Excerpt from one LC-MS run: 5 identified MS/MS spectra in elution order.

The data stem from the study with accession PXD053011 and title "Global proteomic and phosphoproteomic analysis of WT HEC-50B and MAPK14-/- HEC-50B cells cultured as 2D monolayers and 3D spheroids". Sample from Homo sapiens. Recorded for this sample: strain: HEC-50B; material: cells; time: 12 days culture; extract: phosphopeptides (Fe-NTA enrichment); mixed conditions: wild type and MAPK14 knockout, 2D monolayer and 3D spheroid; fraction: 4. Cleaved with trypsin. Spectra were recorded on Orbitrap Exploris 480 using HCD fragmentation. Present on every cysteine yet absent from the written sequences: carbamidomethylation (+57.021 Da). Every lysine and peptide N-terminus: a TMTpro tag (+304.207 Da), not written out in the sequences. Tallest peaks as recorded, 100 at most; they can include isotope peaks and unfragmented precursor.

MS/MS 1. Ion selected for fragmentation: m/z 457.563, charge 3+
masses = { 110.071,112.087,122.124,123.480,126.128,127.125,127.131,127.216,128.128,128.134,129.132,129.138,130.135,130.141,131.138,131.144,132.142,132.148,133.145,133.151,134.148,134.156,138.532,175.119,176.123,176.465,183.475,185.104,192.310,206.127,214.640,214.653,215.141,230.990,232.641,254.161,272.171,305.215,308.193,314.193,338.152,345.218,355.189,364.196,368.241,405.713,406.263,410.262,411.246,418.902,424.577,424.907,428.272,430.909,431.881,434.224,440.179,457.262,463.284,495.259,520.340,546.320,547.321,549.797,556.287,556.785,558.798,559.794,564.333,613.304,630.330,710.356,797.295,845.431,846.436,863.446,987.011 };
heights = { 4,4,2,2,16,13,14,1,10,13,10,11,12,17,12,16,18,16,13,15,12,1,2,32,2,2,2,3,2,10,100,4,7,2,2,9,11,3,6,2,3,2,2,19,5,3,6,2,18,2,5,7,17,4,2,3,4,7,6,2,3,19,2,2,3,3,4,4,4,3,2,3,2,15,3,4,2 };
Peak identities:
y_1 +R: 175.119
y_3 +PR: 428.272
y_3²⁺: 214.640
y_5 +SD: 630.330
y_6²⁺ +P: 364.196
b_1 +T: 406.263
b_2 +G: 463.284
y_2-NH3: 314.193
y_3-H2O: 410.262
y_3-NH3: 411.246
y_3-NH3²⁺: 206.127
y_5-NH3: 613.304
y_6-NH3: 710.356
y_6-H2O²⁺: 355.189
y_7-H3PO4²⁺: 405.713
y_8-H3PO4²⁺: 434.224
b_3-H3PO4: 546.320
b_6-H3PO4: 845.431
b_8-H3PO4²⁺: 549.797
p-H3PO4³⁺: 424.907
internal PR: 254.161
imm(R-NH3): 112.087
whole tag: 305.215
reporter: 126.128
reporter: 127.125
reporter: 127.131
reporter: 128.128
reporter: 128.134
reporter: 129.132
reporter: 129.138
reporter: 130.135
reporter: 130.141
reporter: 131.138
reporter: 131.144
reporter: 132.142
reporter: 132.148
reporter: 133.145
reporter: 133.151
reporter: 134.148
reporter: 134.156
y_1 M+1: 176.123
y_3²⁺ M+1: 215.141
b_3-H3PO4 M+1: 547.321
b_6-H3PO4 M+1: 846.436
Assignment: TGT[Phospho]PSDPRR
ID confidence: secure, 99%
Mods: phosphorylation on T3
Calculated monoisotopic mass: 1369.6676 Da
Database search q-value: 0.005

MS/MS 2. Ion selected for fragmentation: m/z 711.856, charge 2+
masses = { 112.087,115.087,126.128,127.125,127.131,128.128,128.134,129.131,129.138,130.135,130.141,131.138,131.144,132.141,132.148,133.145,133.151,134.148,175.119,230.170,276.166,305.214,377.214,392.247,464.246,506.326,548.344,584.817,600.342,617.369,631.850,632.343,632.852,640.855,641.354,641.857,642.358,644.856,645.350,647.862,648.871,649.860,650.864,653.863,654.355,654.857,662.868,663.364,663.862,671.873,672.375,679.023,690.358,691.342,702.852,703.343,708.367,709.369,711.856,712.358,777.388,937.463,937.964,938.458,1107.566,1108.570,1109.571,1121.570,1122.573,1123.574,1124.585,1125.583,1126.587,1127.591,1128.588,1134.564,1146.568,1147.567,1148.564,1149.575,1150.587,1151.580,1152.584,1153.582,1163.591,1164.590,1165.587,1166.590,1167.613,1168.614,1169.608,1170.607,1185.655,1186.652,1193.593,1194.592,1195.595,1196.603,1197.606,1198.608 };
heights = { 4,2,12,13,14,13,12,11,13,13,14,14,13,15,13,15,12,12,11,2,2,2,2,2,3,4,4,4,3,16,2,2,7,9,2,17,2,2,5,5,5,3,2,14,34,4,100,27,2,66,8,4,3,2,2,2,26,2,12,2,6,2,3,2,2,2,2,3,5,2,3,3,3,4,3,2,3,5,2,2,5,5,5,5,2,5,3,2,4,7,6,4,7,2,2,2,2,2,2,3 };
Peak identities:
y_1 +R: 175.119
y_2 +T: 276.166
y_3 +T: 377.214
y_4 +S: 464.246
y_6 +PF: 708.367
b_1 +S: 392.247
b_2 +R: 548.344
y_6-H2O: 690.358
y_6-NH3: 691.342
y_7-H3PO4: 777.388
b_3-H3PO4: 617.369
p-H3PO4²⁺: 662.868
p-H2O²⁺: 702.852
p-NH3²⁺: 703.343
p²⁺: 711.856
imm(R-NH3): 112.087
whole tag: 305.214
reporter: 126.128
reporter: 127.125
reporter: 127.131
reporter: 128.128
reporter: 128.134
reporter: 129.131
reporter: 129.138
reporter: 130.135
reporter: 130.141
reporter: 131.138
reporter: 131.144
reporter: 132.141
reporter: 132.148
reporter: 133.145
reporter: 133.151
reporter: 134.148
p-H3PO4²⁺ M+1: 663.364
p-H3PO4²⁺ M+2: 663.862
y_6 M+1: 709.369
p²⁺ M+1: 712.358
Assignment: SRS[Phospho]PFSTTR
ID confidence: secure, 99%
Mods: phosphorylation on S3
Calculated monoisotopic mass: 1421.6989 Da
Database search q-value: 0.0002

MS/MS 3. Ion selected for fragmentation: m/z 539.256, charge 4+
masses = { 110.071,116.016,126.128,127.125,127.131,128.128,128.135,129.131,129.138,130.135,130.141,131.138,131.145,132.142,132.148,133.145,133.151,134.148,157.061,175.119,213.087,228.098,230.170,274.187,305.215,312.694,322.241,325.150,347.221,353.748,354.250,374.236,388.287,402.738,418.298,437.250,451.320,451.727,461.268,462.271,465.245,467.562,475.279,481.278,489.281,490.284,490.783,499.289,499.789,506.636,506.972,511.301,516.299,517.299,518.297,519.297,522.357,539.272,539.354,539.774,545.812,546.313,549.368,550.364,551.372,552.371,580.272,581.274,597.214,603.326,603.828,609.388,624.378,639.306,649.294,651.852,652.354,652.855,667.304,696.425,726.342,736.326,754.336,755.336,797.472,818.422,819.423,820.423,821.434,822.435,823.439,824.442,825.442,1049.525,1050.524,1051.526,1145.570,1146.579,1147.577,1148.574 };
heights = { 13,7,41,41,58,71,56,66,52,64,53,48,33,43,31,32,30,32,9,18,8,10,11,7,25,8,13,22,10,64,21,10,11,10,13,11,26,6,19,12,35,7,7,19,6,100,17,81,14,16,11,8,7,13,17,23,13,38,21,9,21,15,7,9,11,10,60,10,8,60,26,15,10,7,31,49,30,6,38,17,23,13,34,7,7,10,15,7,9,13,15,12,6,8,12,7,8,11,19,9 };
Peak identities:
y_1 +K: 451.320
y_3²⁺ +VR: 353.748
y_6²⁺ +AED: 511.301
y_9³⁺ +PDS[Phospho]: 467.562
b_1 +C: 465.245
b_2 +D: 580.272
b_3 +S: 667.304
b_4 +S: 754.336
y_7-H3PO4²⁺: 545.812
y_8-H3PO4²⁺: 603.326
y_9-H3PO4²⁺: 651.852
b_3-H2O: 649.294
b_4-H2O: 736.326
a_1: 437.250
a_3: 639.306
a_4: 726.342
whole tag: 305.215
reporter: 126.128
reporter: 127.125
reporter: 127.131
reporter: 128.128
reporter: 128.135
reporter: 129.131
reporter: 129.138
reporter: 130.135
reporter: 130.141
reporter: 131.138
reporter: 131.145
reporter: 132.142
reporter: 132.148
reporter: 133.145
reporter: 133.151
reporter: 134.148
y_3²⁺ M+1: 354.250
y_7-H3PO4²⁺ M+1: 546.313
b_2 M+1: 581.274
y_8-H3PO4²⁺ M+1: 603.828
y_9-H3PO4²⁺ M+1: 652.354
y_9-H3PO4²⁺ M+2: 652.855
b_4 M+1: 755.336
Assignment: CDSSPDS[Phospho]AEDVRK
ID confidence: secure, 98%
Mods: phosphorylation on S7
Calculated monoisotopic mass: 2152.9957 Da

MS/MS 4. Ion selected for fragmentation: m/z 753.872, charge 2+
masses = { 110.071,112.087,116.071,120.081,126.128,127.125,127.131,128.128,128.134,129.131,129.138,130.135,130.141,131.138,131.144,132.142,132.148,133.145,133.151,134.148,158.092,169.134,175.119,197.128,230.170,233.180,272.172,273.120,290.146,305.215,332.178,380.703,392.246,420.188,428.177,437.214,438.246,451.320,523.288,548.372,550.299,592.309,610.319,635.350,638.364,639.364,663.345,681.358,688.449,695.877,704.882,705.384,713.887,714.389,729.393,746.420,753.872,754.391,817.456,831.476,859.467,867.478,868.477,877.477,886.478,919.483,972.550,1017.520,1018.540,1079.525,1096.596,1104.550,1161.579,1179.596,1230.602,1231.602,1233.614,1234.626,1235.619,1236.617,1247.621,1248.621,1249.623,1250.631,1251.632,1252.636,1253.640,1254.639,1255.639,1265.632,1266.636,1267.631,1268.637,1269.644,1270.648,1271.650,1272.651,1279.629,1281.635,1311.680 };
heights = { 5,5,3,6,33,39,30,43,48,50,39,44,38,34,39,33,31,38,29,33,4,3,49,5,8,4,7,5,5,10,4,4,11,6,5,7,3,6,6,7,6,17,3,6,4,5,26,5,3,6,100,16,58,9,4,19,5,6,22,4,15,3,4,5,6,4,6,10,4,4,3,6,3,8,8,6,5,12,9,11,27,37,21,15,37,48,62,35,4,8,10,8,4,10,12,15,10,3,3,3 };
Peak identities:
y_1 +R: 175.119
y_2 +D: 290.146
y_3 +F: 437.214
y_4 +I: 550.299
y_6 +PV: 746.420
y_7 +A: 817.456
b_1 +S: 392.246
b_2 +M: 523.288
y_1-NH3: 158.092
y_2-NH3: 273.120
y_3-NH3: 420.188
y_6-NH3: 729.393
y_8-H3PO4: 886.478
y_9-H3PO4: 1017.520
b_3-H3PO4: 592.309
b_4-H3PO4: 663.345
b_6-H3PO4: 859.467
b_7-H3PO4: 972.550
p-H3PO4²⁺: 704.882
p²⁺: 753.872
imm(R-NH3): 112.087
imm(F): 120.081
whole tag: 305.215
reporter: 126.128
reporter: 127.125
reporter: 127.131
reporter: 128.128
reporter: 128.134
reporter: 129.131
reporter: 129.138
reporter: 130.135
reporter: 130.141
reporter: 131.138
reporter: 131.144
reporter: 132.142
reporter: 132.148
reporter: 133.145
reporter: 133.151
reporter: 134.148
p-H3PO4²⁺ M+1: 705.384
Assignment: SMS[Phospho]APVIFDR
ID confidence: secure, 99%
Mods: phosphorylation on S3
Calculated monoisotopic mass: 1505.7274 Da
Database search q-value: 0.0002

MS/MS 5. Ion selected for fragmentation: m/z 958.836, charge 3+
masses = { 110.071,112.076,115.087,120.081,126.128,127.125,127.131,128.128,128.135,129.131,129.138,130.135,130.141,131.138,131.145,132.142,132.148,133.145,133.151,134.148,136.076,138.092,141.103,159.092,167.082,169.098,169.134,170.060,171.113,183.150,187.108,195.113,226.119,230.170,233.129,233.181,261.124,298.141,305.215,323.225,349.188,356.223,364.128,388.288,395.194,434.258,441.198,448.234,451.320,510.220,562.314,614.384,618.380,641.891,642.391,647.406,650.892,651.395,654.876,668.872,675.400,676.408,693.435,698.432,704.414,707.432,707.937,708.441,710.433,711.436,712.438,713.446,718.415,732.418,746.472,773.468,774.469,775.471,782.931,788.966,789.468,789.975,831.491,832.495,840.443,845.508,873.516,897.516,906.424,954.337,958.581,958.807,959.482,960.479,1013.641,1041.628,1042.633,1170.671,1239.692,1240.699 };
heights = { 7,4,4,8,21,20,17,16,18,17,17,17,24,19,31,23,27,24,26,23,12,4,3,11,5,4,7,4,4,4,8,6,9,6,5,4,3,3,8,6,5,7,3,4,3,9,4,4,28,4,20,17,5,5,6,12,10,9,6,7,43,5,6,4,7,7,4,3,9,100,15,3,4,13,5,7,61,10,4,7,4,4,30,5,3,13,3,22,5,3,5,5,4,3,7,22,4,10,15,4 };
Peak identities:
y_1 +K: 451.320
y_2 +Y: 614.384
y_3 +P: 711.436
y_3²⁺: 356.223
y_4 +W: 897.516
b_1 +E: 434.258
b_2 +Q: 562.314
b_3 +I: 675.400
b_4 +V: 774.469
b_5 +G: 831.491
b_7 +PL: 1041.628
b_8 +E: 1170.671
b_9-H3PO4: 1239.692
a_3: 647.406
a_4: 746.472
internal PY-CO: 233.129
internal PY: 261.124
internal S[Phospho]PV: 364.128
internal PVED: 441.198
imm(Y): 136.076
imm(W): 159.092
whole tag: 305.215
reporter: 126.128
reporter: 127.125
reporter: 127.131
reporter: 128.128
reporter: 128.135
reporter: 129.131
reporter: 129.138
reporter: 130.135
reporter: 130.141
reporter: 131.138
reporter: 131.145
reporter: 132.142
reporter: 132.148
reporter: 133.145
reporter: 133.151
reporter: 134.148
b_3 M+1: 676.408
y_3 M+1: 712.438
y_3 M+2: 713.446
b_4 M+1: 775.471
b_5 M+1: 832.495
b_7 M+1: 1042.633
b_9-H3PO4 M+1: 1240.699
Assignment: EQIVGPLES[Phospho]PVEDSLWPYK
ID confidence: secure, 98%
Mods: phosphorylation on S9
Calculated monoisotopic mass: 2873.4749 Da
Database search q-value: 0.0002